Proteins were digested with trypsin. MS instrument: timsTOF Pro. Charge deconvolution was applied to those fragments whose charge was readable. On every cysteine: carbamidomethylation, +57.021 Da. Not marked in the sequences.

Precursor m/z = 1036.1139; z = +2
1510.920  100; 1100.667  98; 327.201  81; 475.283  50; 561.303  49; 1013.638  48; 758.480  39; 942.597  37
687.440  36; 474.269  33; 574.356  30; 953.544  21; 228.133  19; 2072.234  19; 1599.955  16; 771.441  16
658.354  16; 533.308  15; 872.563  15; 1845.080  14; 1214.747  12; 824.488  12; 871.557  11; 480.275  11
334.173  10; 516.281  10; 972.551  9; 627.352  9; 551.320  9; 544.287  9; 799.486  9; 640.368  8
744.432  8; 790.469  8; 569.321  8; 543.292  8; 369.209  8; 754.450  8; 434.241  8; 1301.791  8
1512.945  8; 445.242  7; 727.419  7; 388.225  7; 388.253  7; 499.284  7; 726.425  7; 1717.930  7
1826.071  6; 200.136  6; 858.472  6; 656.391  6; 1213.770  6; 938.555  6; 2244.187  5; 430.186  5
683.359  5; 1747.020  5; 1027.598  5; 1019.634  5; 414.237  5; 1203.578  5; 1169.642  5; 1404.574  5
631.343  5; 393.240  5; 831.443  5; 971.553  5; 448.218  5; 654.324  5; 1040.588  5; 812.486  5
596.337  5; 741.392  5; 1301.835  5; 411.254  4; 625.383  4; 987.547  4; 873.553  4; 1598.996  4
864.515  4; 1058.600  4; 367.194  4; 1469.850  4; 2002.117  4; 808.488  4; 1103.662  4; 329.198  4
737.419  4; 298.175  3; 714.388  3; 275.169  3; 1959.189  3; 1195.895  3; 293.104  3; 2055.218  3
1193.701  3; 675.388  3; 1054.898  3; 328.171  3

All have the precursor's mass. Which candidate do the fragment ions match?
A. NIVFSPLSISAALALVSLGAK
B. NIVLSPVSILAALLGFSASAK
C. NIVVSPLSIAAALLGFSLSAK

It is A, NIVFSPLSISAALALVSLGAK. The b and y ions that match come to 22 for A, 2 for B and 2 for C.

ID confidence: good, 90%
Competing matches: NIVFSPLSISAALAIVSLGAK, speculative, 5%
Marked peaks for the first candidate:
a2: 200.136
b2: 228.133
y3: 275.169
internal SPL: 298.175
b3: 327.201
y4: 388.253
internal FSPL: 445.242
b4: 474.269
y5: 475.283
a5: 533.308
b5-H2O: 543.292
b5-NH3: 544.287
b5: 561.303
y6: 574.356
b6: 658.354
y7: 687.440
y8: 758.480
b7: 771.441
y17-H2O(2+): 790.469
y17(2+): 799.486
b8: 858.472
y18-NH3(2+): 864.515
y9: 871.557
y10: 942.597
b9-H2O: 953.544
b9: 971.553
y11: 1013.638
precursor-NH3(2+): 1027.598
b10-H2O: 1040.588
b10: 1058.600
y12: 1100.667
y13: 1213.770
y16: 1510.920
y19-H2O: 1826.071